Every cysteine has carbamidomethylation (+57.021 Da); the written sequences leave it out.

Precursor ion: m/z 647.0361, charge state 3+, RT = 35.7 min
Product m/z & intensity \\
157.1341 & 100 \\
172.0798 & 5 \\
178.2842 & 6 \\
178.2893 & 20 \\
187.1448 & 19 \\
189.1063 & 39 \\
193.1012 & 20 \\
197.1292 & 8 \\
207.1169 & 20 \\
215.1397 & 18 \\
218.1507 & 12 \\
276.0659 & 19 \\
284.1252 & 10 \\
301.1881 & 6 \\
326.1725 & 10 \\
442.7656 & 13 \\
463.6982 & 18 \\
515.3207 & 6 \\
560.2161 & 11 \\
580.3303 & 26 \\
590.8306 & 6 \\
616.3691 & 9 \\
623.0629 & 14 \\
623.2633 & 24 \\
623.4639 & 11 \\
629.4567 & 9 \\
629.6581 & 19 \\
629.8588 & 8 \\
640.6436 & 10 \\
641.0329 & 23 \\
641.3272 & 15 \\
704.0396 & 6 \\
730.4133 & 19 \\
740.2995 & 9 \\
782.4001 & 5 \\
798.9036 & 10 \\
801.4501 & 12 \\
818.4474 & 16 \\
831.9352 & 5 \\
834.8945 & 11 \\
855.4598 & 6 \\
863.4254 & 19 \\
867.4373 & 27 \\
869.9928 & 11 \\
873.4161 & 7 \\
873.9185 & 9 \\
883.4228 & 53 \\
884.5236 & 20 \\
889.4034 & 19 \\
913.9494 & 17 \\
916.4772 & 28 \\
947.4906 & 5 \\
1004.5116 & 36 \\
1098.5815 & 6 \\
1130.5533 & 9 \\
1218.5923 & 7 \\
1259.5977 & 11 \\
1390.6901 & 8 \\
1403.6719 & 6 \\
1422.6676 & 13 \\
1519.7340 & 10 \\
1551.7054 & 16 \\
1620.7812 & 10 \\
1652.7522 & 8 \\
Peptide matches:
#1 VTPKGETQLTPEEKLLR (uncertain, 60%)
#2 other (uncertain, 40%)
Neutral mass: 1938.086 Da
Matched peaks: y(7) = 884.5236; y(7)²⁺ = 442.7656; y(15)²⁺ = 869.9928; y(15)³⁺ = 580.3303; b(12)²⁺ = 641.3272; p-H2O³⁺ = 641.0329

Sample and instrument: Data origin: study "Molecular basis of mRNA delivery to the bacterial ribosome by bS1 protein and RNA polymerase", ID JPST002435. Species of origin: Escherichia coli. The study examines how the 30S ribosomal subunit is recruited to mRNAs by ribosomal protein bS1 and RNA polymerase, combining cryo-EM, single-molecule fluorescence and whole-cell cross-linking mass spectrometry. These runs are peptide size-exclusion fractions of one cross-linked E. coli sample enriched by RNA polymerase (RpoB) pull-down, each injected once or twice. Sample conditions: fraction: peptide SEC fraction 9. Proteolysis was carried out with trypsin. Acquisition: HCD on Orbitrap Fusion Lumos.